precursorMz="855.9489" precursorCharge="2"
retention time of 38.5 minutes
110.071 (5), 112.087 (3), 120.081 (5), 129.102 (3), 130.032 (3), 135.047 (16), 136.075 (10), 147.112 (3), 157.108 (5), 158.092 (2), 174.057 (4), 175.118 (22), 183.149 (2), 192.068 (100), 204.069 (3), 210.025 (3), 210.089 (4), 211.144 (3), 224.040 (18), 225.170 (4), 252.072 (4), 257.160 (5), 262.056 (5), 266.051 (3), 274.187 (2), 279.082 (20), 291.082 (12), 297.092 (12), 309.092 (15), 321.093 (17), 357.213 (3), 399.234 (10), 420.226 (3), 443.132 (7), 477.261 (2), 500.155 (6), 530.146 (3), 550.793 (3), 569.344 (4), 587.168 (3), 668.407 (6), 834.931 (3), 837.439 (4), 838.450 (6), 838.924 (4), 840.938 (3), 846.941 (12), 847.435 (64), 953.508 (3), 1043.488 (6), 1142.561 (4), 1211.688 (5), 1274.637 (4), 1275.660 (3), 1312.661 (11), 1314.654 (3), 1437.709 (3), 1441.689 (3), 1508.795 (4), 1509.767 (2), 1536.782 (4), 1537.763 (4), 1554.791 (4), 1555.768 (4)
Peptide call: RIEGIVGNNFSSYVR
Est. probability: 0.65
Other contenders: RLEGIVGNNFSSYVR (confidence 0.30)
These differ only by I and L, which have the same mass.
Matched peaks, assuming the first:
  175.118 y1
  274.187 y2
  1043.488 y9
  1142.561 y10
  1312.661 y12
  1441.689 y13
  1554.791 y14
  399.234 b3
  569.344 b5
  668.407 b6
  953.508 b9
  477.261 b9(2+)
  550.793 b10(2+)
  1274.637 b12
  1437.709 b13
  1536.782 b14
  157.108 y1-H2O
  158.092 y1-NH3
  257.160 y2-NH3
  420.226 y3-NH3
  1537.763 y14-NH3
  846.941 precursor-H2O(2+)
  847.435 precursor-NH3(2+)
  112.087 Imm-R-NH3
  120.081 Imm-F
  136.075 Imm-Y

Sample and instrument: Protein digestion was performed with trypsin. Acquired on Q Exactive HF.